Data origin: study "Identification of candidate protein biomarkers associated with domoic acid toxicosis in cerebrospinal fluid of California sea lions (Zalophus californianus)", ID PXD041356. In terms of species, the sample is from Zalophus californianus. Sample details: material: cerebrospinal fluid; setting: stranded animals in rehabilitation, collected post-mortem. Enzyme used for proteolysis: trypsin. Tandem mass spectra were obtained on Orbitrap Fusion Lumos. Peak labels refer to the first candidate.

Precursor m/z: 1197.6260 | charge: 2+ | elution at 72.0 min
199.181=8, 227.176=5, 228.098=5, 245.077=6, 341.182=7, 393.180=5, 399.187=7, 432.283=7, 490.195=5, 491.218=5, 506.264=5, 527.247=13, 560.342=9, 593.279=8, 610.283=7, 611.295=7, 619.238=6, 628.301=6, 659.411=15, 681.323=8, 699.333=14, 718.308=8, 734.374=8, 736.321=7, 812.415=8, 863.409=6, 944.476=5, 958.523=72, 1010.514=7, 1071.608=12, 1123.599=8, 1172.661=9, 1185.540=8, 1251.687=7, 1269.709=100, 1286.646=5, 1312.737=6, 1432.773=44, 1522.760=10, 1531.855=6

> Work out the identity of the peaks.
432.283 [y4], 560.342 [y5], 659.411 [y6], 958.523 [y9], 1071.608 [y10], 1172.661 [y11], 1269.709 [y12], 1432.773 [y13], 1531.855 [y14], 227.176 [b2], 734.374 [b7], 863.409 [b8], 944.476 [b9-H2O], 199.181 [a2], 245.077 [int DE], 393.180 [int SSAF], 399.187 [int PSDV], 491.218 [int FDEV], 527.247 [int PSDVQ]

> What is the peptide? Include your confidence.
LLSSAFDEVYPTLPSDVQTAIK (almost certain, 99%)

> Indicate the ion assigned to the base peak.
Ion: y12. m/z: 1269.709. Corresponds to the last 12 residues (PTLPSDVQTAIK), charge 1+.

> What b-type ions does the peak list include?
b2, b7 and b8.

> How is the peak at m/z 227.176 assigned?
The peak at m/z 227.176 is assigned to b2, which represents the first 2 residues (LL), charge 1+.